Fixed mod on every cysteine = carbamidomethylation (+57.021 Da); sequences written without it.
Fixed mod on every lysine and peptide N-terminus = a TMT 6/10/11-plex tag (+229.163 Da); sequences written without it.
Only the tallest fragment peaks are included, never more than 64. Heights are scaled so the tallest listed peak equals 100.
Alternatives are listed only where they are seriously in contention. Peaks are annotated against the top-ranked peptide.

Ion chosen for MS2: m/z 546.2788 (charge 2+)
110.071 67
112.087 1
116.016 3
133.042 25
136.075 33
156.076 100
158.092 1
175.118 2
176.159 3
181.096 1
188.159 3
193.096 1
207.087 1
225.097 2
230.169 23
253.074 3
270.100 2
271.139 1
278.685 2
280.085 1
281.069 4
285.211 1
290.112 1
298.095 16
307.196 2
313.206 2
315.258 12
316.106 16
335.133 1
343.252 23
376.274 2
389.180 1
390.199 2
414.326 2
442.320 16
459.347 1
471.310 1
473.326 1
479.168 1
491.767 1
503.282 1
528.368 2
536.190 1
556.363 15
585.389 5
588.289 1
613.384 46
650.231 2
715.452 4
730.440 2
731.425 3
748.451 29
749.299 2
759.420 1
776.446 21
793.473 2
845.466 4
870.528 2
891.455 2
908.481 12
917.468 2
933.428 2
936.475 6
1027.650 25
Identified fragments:
156.076 → y1
316.106 → y2
479.168 → y3
536.190 → y4
650.231 → y5
749.299 → y6
343.252 → b1
442.320 → b2
556.363 → b3
613.384 → b4
776.446 → b5
936.475 → b6
298.095 → y2-18
759.420 → b5-17
315.258 → a1
414.326 → a2
528.368 → a3
585.389 → a4
748.451 → a5
908.481 → a6
271.139 → int VNG
335.133 → int NGY
110.071 → immonium H
133.042 → immonium C(cam)
136.075 → immonium Y
230.169 → intact tag
Sequences that fit:
#1 IVNGYCH - confident, 99%
PTMs: only the fixed ones
Precursor error: -0.2 ppm
Taxon: Nematostella vectensis
Observed mass: 1090.543 Da
Peptide ends: one end was not made by the enzyme
Order taken from the database: none

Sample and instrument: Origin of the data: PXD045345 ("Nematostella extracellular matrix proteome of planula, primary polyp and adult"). Source organism: Nematostella vectensis. Experimental condition: material: decellularized mesoglea (extracellular matrix). For digestion, trypsin was used. Acquisition was done on Q Exactive.